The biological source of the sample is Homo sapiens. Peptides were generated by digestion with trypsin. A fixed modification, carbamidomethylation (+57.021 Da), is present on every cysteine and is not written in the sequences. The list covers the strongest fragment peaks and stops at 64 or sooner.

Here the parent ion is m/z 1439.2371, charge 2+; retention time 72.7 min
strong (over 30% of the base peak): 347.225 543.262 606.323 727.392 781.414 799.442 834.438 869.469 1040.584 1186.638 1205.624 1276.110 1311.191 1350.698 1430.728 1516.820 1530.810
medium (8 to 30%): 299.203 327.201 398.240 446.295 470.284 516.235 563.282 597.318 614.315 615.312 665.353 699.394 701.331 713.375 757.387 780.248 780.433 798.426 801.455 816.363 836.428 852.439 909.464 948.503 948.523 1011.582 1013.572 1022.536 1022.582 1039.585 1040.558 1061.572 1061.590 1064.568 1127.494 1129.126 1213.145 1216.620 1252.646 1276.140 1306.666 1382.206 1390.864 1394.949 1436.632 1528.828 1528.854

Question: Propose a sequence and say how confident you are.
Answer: NLVSEAIAAGIFNDLGSGSNIDLCVISK 0.99

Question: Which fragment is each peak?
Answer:
| m/z | ion |
|---|---|
| 727.392 | b7 |
| 606.323 | y5 |
| 1430.728 | prec-NH3++ |
| 1186.638 | b12 |
| 869.469 | b9 |
| 1205.624 | y11 |
| 347.225 | y3 |
| 781.414 | b8-NH3 |
| 834.438 | y7 |
| 299.203 | a3 |
| 1011.582 | a11 |
| 446.295 | y4 |
| 614.315 | b6 |
| 909.464 | b10-NH3 |
| 1061.572 | y9 |
| 798.426 | b8 |
| 327.201 | b3 |
| 1022.536 | b11-NH3 |
| 1382.206 | y27++ |
| 780.433 | b8-H2O |
| 852.439 | b9-NH3 |
| 1276.140 | y25++ |
| 1039.585 | b11 |
| 1528.828 | b15 |

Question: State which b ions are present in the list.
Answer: b3, b6, b7, b8, b9, b11, b12 and b15.